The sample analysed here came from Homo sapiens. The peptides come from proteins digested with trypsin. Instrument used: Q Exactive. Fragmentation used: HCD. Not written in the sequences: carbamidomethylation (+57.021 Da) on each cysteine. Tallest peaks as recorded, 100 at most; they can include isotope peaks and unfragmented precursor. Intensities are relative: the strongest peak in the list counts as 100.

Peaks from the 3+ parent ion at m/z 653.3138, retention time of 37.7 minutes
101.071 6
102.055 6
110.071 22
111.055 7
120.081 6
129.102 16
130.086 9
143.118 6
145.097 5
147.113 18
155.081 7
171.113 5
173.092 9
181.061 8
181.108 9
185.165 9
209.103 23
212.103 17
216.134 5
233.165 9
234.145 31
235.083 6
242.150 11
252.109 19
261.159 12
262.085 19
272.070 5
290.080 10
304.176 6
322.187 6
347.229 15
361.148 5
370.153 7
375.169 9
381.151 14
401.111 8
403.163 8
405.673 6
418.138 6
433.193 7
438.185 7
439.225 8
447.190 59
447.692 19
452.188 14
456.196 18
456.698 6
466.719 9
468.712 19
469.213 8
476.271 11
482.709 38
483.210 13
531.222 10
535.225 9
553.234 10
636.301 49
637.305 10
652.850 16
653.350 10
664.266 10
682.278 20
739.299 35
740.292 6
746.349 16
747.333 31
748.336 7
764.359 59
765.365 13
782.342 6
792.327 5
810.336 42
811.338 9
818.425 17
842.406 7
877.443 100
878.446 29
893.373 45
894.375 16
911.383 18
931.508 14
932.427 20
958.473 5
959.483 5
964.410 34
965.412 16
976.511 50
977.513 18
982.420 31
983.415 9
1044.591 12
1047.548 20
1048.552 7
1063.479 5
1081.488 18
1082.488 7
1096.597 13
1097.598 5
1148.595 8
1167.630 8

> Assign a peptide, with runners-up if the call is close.
* NHEATEGATAVLQCELSK 99%

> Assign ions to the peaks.
101.071 immonium Q, 102.055 immonium E, 110.071 immonium H, 129.102 y1-H2O, 130.086 y1-NH3, 143.118 internal AV-CO, 145.097 internal AT-CO, 147.113 y1, 155.081 internal AT-H2O, 171.113 internal AV, 173.092 internal AT, 216.134 y2-H2O, 234.145 y2, 235.083 b2-NH3, 242.150 internal LQ, 252.109 b2, 262.085 internal CE-CO, 272.070 internal CE-H2O, 290.080 internal CE, 347.229 y3, 361.148 b7-H2O++, 370.153 b7++, 381.151 b3, 403.163 internal CEL, 405.673 b8++, 418.138 internal QCE, 439.225 y7++, 447.190 b9-H2O++, 447.692 b9-H2O++ M+1, 452.188 b4, 456.196 b9++, 456.698 b9++ M+1, 476.271 y4, 482.709 b10-H2O++, 483.210 b10-H2O++ M+1, 531.222 internal LQCE, 535.225 b5-H2O, 553.234 b5, 636.301 y5, 637.305 y5 M+1, 664.266 b6-H2O, 682.278 b6, 739.299 b7, 746.349 y6-H2O, 747.333 y6-NH3, 748.336 y6-NH3 M+1, 764.359 y6, 765.365 y6 M+1, 782.342 a8, 792.327 b8-H2O, 810.336 b8, 811.338 b8 M+1, 877.443 y7, 878.446 y7 M+1, 893.373 b9-H2O, 894.375 b9-H2O M+1, 911.383 b9, 959.483 y8-NH3, 964.410 b10-H2O, 965.412 b10-H2O M+1, 976.511 y8, 977.513 y8 M+1, 982.420 b10, 983.415 b10 M+1, 1047.548 y9, 1048.552 y9 M+1, 1063.479 b11-H2O, 1081.488 b11, 1082.488 b11 M+1, 1148.595 y10